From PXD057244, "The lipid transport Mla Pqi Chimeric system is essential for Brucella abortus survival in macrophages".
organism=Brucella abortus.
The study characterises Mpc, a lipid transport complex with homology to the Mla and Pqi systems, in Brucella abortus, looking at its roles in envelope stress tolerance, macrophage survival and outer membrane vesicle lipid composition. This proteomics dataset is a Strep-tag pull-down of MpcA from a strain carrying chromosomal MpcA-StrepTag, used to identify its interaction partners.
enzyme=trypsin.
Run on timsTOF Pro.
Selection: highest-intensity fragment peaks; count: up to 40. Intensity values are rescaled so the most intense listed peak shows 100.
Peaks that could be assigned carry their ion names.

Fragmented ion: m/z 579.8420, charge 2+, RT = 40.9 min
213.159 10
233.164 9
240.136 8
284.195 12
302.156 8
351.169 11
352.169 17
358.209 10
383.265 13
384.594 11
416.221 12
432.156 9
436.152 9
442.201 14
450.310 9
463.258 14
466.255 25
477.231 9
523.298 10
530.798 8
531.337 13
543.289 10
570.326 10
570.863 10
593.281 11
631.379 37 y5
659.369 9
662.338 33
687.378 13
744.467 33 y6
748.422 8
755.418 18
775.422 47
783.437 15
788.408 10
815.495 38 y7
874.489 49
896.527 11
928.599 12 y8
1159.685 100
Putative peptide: TELALTLIER
Probability: 90%
Molecular formula: C51H91N13O17; Monoisotopic mass: 1157.6656 Da; Precursor error: +3.3 ppm; Matched intensity: 17%; Bonds covered: 4 of 9; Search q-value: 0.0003; Protein match: HPr kinase/phosphorylase C-terminal domain-containing protein (BruAb1_2067, Q57AG7); Measured neutral mass: 1157.669 Da
Apparently also in the isolation window: LGLVLSEIGEK (2+, m/z 579.34): b3 = 284.195; b4 = 383.265; y6 = 662.338; y7 = 775.422; y8 = 874.489